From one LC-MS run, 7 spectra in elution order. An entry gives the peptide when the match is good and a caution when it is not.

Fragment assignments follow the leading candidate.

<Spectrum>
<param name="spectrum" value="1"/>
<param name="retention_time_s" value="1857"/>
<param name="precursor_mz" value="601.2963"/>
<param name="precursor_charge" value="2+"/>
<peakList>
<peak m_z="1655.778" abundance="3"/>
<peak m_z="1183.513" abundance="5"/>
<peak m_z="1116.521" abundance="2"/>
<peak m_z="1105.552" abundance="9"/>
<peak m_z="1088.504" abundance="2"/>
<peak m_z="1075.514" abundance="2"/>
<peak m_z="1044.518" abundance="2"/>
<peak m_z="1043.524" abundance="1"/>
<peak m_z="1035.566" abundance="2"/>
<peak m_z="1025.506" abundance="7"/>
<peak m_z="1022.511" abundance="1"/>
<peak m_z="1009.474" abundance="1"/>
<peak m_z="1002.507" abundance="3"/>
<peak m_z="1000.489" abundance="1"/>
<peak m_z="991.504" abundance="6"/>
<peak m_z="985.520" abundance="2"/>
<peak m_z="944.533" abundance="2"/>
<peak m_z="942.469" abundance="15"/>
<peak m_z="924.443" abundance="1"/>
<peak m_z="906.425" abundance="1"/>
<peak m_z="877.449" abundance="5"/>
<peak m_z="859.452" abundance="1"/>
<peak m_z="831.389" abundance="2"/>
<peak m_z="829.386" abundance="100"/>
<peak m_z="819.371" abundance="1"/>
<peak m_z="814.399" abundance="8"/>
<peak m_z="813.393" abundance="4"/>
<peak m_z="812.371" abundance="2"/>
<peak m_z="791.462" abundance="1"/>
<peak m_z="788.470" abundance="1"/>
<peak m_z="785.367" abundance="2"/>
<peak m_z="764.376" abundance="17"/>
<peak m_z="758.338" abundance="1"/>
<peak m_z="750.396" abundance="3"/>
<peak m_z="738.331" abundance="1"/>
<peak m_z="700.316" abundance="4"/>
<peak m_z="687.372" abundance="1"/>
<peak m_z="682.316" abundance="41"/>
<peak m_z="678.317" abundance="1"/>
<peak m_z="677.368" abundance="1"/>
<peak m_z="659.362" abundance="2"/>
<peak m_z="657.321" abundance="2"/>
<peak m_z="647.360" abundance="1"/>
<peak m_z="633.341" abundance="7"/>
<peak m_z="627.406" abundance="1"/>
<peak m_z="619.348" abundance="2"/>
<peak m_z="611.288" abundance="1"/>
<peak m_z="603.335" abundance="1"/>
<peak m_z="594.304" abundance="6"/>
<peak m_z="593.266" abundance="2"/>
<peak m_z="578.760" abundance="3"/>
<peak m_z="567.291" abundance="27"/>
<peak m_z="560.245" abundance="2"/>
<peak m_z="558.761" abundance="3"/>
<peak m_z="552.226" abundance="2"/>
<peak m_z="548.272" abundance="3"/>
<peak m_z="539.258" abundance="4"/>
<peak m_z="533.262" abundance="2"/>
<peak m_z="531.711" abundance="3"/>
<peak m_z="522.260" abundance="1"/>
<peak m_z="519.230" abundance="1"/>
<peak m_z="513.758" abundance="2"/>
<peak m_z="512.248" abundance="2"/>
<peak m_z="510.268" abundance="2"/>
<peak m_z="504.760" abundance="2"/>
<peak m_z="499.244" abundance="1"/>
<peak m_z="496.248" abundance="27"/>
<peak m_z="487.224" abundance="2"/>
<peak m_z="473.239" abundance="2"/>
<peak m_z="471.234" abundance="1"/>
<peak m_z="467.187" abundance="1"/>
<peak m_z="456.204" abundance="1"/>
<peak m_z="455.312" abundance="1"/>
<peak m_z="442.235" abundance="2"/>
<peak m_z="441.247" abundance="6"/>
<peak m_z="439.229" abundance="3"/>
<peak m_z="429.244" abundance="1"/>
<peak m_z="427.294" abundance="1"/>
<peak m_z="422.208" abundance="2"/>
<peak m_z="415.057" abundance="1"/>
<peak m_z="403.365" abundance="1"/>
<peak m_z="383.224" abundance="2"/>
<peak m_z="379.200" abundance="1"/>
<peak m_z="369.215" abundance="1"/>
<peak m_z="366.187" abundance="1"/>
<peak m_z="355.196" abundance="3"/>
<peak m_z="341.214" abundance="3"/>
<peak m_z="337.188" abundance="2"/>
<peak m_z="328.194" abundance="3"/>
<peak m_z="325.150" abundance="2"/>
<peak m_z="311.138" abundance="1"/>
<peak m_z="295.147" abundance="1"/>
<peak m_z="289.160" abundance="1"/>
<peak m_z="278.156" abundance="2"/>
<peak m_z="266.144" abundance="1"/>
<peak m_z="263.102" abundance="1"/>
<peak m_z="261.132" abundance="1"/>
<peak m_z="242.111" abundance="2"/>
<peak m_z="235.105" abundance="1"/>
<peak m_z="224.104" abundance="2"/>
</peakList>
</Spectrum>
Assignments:
  439.229 y3
  496.248 y4
  567.291 y5
  682.316 y6
  829.386 y7
  942.469 y8
  1043.524 y9
  522.260 y9^2+
  422.208 y3-NH3
  812.371 y7-NH3
  924.443 y8-H2O
  1025.506 y9-H2O
  513.758 y9-NH3^2+
  242.111 b3-H2O
  355.196 b4-H2O
  1009.474 b10-H2O
  263.102 FD internal
Interpretation: ASTIFDAGTYR, 0.99
Mods: none
Order not shown by the fragments: A1-S2, T9-R11

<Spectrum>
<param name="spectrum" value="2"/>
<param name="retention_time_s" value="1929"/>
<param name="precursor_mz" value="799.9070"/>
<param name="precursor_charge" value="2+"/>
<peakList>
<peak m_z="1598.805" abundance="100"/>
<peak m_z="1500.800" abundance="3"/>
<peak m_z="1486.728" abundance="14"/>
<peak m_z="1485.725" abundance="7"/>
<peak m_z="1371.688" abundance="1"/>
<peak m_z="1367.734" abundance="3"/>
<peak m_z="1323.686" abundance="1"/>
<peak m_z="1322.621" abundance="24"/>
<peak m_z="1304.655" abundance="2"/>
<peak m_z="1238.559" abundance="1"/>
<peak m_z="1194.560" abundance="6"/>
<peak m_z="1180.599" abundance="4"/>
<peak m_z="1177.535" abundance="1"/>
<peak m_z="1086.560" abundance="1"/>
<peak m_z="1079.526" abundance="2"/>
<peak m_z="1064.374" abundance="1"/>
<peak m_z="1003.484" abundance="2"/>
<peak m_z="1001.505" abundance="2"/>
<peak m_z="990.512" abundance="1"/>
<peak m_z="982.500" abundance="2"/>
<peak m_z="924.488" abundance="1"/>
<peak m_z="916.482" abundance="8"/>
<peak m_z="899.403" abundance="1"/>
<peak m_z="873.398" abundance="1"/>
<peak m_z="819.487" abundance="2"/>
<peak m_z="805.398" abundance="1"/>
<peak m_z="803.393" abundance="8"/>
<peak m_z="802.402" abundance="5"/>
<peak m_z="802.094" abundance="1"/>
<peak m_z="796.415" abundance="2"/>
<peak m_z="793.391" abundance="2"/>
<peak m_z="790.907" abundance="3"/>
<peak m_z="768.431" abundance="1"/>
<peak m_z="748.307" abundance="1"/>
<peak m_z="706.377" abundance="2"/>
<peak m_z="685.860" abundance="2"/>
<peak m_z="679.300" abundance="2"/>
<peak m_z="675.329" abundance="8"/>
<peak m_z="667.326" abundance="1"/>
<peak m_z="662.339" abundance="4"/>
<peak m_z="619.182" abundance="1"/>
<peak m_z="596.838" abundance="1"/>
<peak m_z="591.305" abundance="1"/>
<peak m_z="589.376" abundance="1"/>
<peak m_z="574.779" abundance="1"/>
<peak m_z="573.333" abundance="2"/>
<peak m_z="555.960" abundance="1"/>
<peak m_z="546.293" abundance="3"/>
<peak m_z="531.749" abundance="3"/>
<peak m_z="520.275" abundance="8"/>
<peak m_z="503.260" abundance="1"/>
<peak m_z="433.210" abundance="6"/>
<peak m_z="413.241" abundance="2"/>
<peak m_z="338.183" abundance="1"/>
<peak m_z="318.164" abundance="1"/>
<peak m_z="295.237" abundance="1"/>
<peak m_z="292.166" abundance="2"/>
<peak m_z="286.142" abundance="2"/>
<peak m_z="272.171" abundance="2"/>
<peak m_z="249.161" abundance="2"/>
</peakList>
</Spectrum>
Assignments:
  433.210 y3
  546.293 y4
  675.329 y5
  803.393 y6
  916.482 y7
  1079.526 y8
  1194.560 y9
  1485.725 y11
  520.275 b4
  796.415 b6
  924.488 b7
  531.749 y8-NH3^2+
  1177.535 y9-NH3
  1304.655 y10-H2O
  503.260 b4-NH3
  249.161 a2
  768.431 a6
  790.907 prec-H2O^2+
  1598.805 prec
Interpretation: IYKDYIQEIEER, 0.99
Mods: none
Order not shown by the fragments: Y2-K3, E10-R12

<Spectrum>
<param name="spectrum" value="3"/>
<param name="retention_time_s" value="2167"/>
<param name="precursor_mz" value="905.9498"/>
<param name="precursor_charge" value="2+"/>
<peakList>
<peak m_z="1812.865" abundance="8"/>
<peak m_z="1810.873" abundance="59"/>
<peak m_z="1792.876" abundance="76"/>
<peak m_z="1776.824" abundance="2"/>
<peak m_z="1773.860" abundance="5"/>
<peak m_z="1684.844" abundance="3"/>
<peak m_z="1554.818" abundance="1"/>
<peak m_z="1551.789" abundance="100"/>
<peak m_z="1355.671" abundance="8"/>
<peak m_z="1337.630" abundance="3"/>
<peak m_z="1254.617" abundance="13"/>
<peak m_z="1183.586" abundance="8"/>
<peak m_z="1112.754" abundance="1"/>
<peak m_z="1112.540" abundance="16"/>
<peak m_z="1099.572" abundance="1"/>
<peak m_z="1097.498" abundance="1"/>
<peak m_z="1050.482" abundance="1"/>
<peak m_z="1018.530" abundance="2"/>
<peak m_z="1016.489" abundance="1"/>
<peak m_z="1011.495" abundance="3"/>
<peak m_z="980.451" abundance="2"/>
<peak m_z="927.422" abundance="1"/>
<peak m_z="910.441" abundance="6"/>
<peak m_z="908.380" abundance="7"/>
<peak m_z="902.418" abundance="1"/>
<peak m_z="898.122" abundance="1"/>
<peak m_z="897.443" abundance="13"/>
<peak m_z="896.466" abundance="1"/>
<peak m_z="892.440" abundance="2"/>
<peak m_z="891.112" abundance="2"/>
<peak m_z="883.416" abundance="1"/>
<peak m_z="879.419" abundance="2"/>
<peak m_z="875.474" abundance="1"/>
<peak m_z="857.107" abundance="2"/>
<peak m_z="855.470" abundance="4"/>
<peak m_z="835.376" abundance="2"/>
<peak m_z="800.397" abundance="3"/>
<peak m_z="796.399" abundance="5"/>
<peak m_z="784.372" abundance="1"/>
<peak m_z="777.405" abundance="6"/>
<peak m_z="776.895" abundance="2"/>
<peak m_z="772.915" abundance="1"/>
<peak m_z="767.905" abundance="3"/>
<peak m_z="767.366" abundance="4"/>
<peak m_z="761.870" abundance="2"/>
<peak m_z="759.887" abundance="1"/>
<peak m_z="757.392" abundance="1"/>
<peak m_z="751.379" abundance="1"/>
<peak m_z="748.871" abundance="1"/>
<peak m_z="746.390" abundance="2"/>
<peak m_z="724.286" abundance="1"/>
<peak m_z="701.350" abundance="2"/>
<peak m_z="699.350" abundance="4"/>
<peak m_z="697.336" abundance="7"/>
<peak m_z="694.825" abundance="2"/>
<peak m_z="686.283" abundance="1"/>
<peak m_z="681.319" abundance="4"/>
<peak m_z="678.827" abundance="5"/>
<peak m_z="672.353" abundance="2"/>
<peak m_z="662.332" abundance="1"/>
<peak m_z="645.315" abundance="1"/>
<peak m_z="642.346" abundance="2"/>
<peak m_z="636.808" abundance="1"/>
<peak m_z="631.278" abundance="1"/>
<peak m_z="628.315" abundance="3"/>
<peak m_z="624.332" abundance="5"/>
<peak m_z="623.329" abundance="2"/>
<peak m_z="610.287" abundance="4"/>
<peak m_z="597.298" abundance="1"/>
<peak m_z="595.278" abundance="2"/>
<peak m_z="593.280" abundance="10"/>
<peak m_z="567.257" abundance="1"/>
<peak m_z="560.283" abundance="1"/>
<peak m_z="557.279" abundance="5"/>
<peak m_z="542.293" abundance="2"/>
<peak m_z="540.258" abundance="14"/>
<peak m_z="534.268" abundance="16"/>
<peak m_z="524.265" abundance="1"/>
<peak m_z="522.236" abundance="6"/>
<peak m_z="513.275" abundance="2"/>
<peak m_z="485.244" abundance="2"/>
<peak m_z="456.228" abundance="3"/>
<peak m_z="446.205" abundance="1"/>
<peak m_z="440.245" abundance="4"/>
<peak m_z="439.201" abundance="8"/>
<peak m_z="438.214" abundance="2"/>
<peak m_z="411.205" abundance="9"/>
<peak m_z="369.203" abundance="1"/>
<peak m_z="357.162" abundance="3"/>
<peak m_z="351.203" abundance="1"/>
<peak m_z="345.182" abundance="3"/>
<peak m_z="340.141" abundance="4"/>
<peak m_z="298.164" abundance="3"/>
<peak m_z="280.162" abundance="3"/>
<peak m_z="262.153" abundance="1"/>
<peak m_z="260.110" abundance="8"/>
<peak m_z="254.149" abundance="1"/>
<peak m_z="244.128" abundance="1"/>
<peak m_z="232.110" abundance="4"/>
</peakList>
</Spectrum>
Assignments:
  534.268 y4
  697.336 y5
  796.399 y6
  910.441 y7
  1011.495 y8
  1112.540 y9
  1183.586 y10
  1254.617 y11
  1355.671 y12
  1551.789 y14
  260.110 b2
  357.162 b3
  456.228 b4
  557.279 b5
  628.315 b6
  699.350 b7
  800.397 b8
  244.128 y2-NH3
  892.440 y7-H2O
  1337.630 y12-H2O
  438.214 b4-H2O
  439.201 b4-NH3
  540.258 b5-NH3
  232.110 a2
  897.443 prec-NH3^2+
Interpretation: QMPVTAATTNVYSWNK, 0.99
Mods: none
Order not shown by the fragments: Q1-M2, S13-K16

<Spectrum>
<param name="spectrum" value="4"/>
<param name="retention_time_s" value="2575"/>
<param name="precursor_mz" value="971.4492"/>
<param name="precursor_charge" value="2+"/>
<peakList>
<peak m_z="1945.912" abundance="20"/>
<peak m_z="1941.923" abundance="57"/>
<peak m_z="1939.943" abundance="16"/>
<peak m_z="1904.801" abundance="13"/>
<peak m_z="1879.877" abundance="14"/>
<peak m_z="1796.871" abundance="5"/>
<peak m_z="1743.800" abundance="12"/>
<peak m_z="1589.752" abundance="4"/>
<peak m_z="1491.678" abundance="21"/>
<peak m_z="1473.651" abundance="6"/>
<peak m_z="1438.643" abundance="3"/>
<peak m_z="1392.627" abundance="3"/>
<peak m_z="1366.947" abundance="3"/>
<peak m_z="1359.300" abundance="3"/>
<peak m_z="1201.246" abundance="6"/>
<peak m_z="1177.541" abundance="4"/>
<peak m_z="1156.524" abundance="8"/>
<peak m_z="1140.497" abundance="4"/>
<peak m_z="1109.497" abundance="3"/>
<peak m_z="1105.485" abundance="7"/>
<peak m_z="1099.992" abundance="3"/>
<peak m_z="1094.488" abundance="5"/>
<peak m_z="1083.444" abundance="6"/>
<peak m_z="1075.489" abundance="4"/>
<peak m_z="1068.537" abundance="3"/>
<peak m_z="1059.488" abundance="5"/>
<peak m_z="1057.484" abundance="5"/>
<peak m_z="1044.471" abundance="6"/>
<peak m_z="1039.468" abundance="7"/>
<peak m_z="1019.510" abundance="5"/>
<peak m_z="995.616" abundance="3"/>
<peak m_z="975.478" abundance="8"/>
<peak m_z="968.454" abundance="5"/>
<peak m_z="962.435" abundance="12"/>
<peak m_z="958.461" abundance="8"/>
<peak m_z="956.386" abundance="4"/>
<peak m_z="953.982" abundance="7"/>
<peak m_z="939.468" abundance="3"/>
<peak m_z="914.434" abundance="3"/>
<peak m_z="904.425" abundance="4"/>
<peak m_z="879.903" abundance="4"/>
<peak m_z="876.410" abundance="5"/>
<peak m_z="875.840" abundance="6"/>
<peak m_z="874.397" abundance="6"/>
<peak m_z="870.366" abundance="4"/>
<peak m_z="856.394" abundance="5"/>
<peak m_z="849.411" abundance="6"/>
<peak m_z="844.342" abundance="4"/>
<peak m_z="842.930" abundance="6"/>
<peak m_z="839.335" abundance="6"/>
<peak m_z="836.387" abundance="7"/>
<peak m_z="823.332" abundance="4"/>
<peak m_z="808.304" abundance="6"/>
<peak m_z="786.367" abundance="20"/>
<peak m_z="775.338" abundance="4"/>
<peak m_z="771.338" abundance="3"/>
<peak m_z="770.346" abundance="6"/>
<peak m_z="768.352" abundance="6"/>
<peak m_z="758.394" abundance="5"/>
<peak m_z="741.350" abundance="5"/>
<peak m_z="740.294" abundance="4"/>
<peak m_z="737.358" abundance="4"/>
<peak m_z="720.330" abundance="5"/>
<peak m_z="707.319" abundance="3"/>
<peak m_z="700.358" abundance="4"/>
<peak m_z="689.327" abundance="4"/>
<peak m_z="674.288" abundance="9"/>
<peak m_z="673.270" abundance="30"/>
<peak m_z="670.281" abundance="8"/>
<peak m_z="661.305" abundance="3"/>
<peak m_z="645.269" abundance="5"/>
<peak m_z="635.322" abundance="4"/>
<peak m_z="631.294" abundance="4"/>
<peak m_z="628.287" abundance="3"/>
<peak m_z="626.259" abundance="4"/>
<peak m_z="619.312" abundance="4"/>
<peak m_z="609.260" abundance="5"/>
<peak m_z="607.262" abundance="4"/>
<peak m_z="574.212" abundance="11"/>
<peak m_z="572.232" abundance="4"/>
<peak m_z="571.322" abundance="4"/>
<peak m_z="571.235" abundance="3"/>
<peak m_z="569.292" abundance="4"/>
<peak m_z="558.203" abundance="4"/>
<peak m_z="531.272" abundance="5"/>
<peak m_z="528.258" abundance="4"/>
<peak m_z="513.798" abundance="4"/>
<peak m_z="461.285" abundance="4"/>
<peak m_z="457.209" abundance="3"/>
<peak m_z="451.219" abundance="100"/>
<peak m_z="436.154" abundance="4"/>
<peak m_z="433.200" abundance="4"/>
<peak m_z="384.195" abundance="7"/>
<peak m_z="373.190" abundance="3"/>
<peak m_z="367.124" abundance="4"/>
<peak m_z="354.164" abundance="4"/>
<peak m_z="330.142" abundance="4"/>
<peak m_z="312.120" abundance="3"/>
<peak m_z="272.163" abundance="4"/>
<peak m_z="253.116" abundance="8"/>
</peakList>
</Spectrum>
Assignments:
  253.116 y2
  354.164 y3
  451.219 y4
  968.454 y9
  1156.524 y11
  574.212 b6
  673.270 b7
  786.367 b8
  1075.489 b11
  1392.627 b14
  1491.678 b15
  433.200 y4-H2O
  849.411 y8-H2O
  768.352 b8-H2O
  1057.484 b11-H2O
  1473.651 b15-H2O
  962.435 prec-H2O^2+
Interpretation: TDADGNVISTTTTDVPTSF, 0.99
Mods: none
Order not shown by the fragments: T1-N6, S9-T10, T12-D14, S18-F19

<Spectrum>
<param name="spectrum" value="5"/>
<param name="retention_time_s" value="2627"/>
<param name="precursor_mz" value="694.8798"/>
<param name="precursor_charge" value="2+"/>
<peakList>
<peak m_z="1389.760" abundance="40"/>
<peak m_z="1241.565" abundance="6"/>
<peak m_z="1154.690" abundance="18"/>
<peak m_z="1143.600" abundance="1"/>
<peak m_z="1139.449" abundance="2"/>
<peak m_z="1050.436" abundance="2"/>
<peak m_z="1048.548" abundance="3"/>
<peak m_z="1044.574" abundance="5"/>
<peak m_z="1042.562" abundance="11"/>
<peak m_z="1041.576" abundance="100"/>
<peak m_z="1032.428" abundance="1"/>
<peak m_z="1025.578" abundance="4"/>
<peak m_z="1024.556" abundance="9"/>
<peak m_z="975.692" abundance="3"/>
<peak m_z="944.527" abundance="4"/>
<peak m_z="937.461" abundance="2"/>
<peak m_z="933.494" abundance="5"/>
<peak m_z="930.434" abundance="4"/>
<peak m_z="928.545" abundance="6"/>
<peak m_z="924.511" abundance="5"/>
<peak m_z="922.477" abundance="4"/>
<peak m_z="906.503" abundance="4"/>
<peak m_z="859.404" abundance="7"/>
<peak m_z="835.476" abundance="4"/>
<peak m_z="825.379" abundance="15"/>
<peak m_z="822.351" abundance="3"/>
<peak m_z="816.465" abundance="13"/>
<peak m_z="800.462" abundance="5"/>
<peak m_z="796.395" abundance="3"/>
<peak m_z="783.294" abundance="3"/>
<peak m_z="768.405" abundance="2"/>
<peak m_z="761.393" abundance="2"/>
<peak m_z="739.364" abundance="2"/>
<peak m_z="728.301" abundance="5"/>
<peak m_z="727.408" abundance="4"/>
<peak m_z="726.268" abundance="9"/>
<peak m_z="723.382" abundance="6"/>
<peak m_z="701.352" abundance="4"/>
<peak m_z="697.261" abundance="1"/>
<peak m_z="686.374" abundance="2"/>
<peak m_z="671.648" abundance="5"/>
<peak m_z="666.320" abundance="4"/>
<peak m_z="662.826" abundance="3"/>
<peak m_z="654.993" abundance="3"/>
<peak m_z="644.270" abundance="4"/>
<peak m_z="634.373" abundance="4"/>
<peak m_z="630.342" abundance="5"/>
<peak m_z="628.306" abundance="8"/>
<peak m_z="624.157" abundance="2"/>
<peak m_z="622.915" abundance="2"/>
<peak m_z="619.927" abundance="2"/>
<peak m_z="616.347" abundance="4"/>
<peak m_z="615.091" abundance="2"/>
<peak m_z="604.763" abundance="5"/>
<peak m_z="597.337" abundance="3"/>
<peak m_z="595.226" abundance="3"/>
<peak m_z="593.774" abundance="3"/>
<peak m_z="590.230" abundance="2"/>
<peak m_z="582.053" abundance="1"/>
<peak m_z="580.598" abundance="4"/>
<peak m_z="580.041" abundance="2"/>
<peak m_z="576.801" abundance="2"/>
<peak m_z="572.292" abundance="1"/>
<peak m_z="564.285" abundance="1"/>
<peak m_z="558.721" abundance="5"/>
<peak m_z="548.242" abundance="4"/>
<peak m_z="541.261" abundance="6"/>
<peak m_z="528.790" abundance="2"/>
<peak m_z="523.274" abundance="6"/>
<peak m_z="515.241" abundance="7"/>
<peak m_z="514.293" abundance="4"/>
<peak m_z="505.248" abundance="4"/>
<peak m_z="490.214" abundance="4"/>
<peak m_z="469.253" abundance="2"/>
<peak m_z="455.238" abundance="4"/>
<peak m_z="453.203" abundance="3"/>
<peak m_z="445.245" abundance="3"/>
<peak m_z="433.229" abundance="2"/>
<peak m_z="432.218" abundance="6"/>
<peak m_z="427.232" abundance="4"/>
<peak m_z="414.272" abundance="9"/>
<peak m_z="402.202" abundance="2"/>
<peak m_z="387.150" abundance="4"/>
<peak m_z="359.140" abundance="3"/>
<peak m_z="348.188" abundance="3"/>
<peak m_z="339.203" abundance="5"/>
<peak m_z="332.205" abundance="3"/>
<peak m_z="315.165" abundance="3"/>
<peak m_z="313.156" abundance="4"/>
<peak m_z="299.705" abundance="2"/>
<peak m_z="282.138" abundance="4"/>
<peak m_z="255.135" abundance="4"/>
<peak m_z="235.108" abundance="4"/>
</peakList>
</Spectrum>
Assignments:
  414.272 y4
  616.347 y5
  816.465 y7
  944.527 y8
  1041.576 y9
  235.108 b2
  348.188 b3
  445.245 b4
  1024.556 y9-NH3
  427.232 b4-H2O
  686.374 prec-NH3^2+
  339.203 IPQ internal
  628.306 PQSLW[+15.9949] internal
Interpretation: AYIPQSLW[+15.9949]PAVK, 0.75

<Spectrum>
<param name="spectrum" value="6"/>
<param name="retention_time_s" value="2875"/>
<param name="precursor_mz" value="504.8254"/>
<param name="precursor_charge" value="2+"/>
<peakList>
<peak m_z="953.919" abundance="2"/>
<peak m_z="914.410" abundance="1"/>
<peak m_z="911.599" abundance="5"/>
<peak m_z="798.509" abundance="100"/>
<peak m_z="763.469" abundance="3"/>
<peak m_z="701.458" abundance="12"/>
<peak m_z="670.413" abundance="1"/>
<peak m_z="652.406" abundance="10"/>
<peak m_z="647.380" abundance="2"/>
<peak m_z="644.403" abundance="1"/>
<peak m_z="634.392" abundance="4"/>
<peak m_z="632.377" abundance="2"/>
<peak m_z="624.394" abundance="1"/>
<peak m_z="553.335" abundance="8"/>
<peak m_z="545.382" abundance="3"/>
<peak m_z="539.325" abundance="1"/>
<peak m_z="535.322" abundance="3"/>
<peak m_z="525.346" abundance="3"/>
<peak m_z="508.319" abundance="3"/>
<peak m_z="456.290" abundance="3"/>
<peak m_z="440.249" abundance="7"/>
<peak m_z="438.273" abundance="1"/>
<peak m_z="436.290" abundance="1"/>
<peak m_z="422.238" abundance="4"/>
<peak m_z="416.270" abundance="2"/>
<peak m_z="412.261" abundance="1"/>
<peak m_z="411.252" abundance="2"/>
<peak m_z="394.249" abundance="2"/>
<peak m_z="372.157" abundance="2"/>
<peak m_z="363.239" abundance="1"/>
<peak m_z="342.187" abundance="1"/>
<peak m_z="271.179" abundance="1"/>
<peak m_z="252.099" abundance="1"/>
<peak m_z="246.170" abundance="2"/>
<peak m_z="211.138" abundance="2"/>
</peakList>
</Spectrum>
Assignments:
  701.458 y7
  798.509 y8
  911.599 y9
  763.469 b8
  632.377 b7-H2O
  440.249 PGVSV internal
  553.335 PGVSVL internal
Interpretation: PLPGVSVLVK, 0.70

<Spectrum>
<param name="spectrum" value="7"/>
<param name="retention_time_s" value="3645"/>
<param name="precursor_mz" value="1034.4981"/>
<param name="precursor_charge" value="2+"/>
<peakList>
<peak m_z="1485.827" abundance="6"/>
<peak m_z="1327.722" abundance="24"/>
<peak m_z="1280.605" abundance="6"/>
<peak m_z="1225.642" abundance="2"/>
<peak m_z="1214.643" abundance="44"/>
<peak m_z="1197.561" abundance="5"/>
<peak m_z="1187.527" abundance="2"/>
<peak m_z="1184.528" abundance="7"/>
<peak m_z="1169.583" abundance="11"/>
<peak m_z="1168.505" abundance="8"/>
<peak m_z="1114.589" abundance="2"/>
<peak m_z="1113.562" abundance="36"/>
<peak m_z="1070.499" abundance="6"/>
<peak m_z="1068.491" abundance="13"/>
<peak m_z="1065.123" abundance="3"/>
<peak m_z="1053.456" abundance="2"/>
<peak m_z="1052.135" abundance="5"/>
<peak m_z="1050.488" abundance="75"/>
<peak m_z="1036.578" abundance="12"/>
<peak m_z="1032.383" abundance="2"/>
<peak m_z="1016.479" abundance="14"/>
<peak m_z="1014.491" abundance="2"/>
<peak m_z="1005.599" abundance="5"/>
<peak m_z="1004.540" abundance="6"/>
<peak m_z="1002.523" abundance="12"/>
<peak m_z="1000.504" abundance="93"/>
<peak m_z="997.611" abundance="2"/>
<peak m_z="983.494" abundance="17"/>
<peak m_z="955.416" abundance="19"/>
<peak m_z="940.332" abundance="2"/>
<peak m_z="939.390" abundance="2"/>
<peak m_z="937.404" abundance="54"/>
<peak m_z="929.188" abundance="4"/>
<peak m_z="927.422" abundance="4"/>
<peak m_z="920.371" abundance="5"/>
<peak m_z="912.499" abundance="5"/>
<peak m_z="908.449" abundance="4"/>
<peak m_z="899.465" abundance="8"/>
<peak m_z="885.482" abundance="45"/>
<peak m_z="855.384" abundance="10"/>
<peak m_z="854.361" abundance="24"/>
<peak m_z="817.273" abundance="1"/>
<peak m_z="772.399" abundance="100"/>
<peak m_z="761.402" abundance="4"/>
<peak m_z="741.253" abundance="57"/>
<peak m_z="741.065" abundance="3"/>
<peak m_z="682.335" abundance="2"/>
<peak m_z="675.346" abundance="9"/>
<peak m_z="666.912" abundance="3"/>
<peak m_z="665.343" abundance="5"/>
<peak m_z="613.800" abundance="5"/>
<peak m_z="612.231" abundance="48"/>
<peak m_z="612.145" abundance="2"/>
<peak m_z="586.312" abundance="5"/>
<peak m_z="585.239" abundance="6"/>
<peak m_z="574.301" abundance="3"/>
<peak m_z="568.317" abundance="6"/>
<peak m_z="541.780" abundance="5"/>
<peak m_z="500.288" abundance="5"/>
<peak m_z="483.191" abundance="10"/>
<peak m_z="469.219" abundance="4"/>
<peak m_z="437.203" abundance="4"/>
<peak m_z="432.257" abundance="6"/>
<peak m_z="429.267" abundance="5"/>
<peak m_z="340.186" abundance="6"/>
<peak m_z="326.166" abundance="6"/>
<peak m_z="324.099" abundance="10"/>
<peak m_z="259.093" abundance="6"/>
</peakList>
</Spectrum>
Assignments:
  432.257 y4
  675.346 y6
  772.399 y7
  885.482 y8
  1000.504 y9
  1214.643 y11
  1327.722 y12
  483.191 b4
  612.231 b5
  854.361 b7
  955.416 b8
  1068.491 b9
  983.494 y9-NH3
  937.404 b8-H2O
  1050.488 b9-H2O
  259.093 EE internal
  340.186 EPI internal
Interpretation: C[+39.9949]EPIEELTIDLPENLSGR, 0.70

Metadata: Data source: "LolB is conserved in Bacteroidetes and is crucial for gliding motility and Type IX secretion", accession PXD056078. Organism: Flavobacterium johnsoniae. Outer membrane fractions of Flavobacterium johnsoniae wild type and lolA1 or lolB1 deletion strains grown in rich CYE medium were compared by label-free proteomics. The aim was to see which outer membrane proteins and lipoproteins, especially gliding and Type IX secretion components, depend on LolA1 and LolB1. Proteins were cut into peptides with trypsin. Spectra were acquired on timsTOF Pro.